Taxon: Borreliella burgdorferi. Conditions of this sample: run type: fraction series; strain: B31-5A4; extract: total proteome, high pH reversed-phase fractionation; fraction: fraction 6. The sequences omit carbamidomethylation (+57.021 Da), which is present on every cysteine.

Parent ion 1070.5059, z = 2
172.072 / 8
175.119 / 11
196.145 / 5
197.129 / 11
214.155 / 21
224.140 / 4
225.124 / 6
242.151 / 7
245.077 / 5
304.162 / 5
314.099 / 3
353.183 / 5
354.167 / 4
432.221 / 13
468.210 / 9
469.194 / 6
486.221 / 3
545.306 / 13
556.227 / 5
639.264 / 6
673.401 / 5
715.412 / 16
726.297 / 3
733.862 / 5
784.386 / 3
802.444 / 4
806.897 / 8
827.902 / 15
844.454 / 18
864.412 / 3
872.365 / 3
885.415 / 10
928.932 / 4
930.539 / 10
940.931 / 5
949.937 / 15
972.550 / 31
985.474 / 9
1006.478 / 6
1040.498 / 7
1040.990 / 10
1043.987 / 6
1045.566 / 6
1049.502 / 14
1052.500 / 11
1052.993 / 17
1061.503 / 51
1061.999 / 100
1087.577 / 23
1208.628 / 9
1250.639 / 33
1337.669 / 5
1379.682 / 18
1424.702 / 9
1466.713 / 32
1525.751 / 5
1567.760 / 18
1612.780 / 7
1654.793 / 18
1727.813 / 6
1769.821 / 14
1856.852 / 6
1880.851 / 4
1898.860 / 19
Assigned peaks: 175.119 -> y1 | 304.162 -> y2 | 432.221 -> y3 | 545.306 -> y4 | 715.412 -> y5 | 844.454 -> y6 | 972.550 -> y7 | 1087.577 -> y8 | 1250.639 -> y9 | 1379.682 -> y10 | 1466.713 -> y11 | 733.862 -> y11(2+) | 1567.760 -> y12 | 784.386 -> y12(2+) | 1654.793 -> y13 | 827.902 -> y13(2+) | 1769.821 -> y14 | 885.415 -> y14(2+) | 1898.860 -> y15 | 949.937 -> y15(2+) | 1006.478 -> y16(2+) | 242.151 -> b2 | 486.221 -> b4 | 1880.851 -> y15-H2O | 940.931 -> y15-H2O(2+) | 224.140 -> b2-H2O | 225.124 -> b2-NH3 | 353.183 -> b3-H2O | 354.167 -> b3-NH3 | 468.210 -> b4-H2O | 469.194 -> b4-NH3 | 556.227 -> b5-NH3 | 872.365 -> b8-H2O | 214.155 -> a2 | 1061.503 -> precursor-H2O(2+) | 1061.999 -> precursor-NH3(2+) | 245.077 -> int. ED
Match: QIEDSTSEYDKEK[+42.0106]LQER
Estimated confidence: moderate
Next best: QIEDSTSEYDK[+42.0106]EKLQER [very weak]